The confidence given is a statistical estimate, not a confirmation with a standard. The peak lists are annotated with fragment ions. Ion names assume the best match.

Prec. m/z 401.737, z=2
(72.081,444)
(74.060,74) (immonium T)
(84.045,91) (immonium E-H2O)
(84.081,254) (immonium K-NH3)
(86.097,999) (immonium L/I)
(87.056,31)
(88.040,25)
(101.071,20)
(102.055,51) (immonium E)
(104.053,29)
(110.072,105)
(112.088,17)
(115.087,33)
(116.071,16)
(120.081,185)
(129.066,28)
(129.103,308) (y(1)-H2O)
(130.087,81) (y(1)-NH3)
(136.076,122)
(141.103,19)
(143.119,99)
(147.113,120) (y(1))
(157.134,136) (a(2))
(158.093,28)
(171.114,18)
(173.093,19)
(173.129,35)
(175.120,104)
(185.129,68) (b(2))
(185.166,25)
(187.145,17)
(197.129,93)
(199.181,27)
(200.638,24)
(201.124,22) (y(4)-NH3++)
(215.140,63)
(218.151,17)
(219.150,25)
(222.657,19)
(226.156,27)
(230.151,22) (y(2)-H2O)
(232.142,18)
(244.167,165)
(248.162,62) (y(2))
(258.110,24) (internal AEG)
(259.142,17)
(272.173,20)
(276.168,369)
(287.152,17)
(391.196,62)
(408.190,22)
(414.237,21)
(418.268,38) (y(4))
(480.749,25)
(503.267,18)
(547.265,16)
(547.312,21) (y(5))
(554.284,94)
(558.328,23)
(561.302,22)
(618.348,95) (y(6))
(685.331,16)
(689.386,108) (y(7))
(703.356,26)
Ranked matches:
1. IAAEGLTK | very high
Formula: C35H63N9O12 | Calculated monoisotopic mass: 801.4596 Da | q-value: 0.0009 | Precursor neutral mass: 801.459 Da | Stretches of unproven order: G5-L6

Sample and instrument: Sample details: organism: mouse cecal microbiota; treatment: 100% U-13C glucose labelling; medium: deoxygenated M9 medium with 0.3 g/L sodium thioglycolate; setting: anaerobic incubation. Digestion of the proteins employed trypsin. Acquisition details: instrument Orbitrap Fusion Lumos, fragmentation HCD.